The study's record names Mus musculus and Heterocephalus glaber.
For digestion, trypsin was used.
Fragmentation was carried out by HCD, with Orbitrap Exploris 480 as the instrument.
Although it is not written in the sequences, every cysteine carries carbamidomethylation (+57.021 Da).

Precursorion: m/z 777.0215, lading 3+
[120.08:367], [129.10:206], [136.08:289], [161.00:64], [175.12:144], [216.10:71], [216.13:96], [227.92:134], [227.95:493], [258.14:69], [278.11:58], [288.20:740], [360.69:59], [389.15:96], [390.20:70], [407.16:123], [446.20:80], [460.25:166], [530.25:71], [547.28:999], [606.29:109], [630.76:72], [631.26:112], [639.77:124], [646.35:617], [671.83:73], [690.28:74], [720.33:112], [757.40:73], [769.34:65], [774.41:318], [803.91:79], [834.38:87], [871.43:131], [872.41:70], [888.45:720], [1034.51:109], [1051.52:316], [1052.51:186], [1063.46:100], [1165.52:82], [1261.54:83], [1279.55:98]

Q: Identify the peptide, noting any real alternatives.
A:
1) GDFSKANNNDNTYNQVSGDLR | 0.99

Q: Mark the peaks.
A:
- 175.12: y1
- 288.20: y2
- 460.25: y4
- 547.28: y5
- 646.35: y6
- 774.41: y7
- 888.45: y8
- 1051.52: y9
- 407.16: b4
- 606.29: b6
- 720.33: b7
- 834.38: b8
- 1063.46: b10
- 639.77: b12++
- 530.25: y5-NH3
- 757.40: y7-NH3
- 871.43: y8-NH3
- 1034.51: y9-NH3
- 389.15: b4-H2O
- 630.76: b12-H2O++
- 631.26: b12-NH3++
- 216.10: internal-NT
- 216.13: internal-SK
- 120.08: immonium F
- 136.08: immonium Y

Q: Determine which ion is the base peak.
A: Peak at m/z 547.28, assigned y5: the last 5 residues (SGDLR), charge 1+.